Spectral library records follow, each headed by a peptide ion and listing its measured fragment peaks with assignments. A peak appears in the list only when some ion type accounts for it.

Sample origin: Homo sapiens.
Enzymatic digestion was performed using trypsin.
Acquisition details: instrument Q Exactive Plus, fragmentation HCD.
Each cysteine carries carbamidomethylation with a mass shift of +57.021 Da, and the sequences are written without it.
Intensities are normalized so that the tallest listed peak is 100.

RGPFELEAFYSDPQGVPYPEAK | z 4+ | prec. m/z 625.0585
m=120.0813 i=100 = immonium F
m=129.1027 i=40 = y1-H2O
m=130.0867 i=12 = y1-NH3
m=136.0761 i=81 = immonium Y
m=147.1132 i=16 = y1
m=169.1339 i=8 = internal VP-CO
m=197.1291 i=10 = internal VP
m=199.1078 i=8 = internal PE-CO
m=200.1394 i=6 = y2-H2O
m=201.1240 i=15 = y2-NH3
m=218.1507 i=21 = y2
m=226.1191 i=28 = internal PQ
m=227.1026 i=13 = internal PE
m=233.1290 i=16 = internal PY-CO
m=261.1238 i=11 = internal PY
m=283.1422 i=26 = internal PQG
m=298.1412 i=15 = internal PEA
m=352.6858 i=8 = y6++
m=444.2466 i=60 = y4
m=458.2524 i=8 = b4
m=587.2947 i=35 = b5
m=607.3040 i=9 = y5
m=700.3798 i=19 = b6
m=704.3629 i=54 = y6
m=801.4279 i=6 = a7
m=829.4222 i=27 = b7
m=860.4521 i=6 = y8
m=900.4595 i=18 = b8
m=1047.5275 i=10 = b9
m=1412.6573 i=9 = b12
Match probability: 99%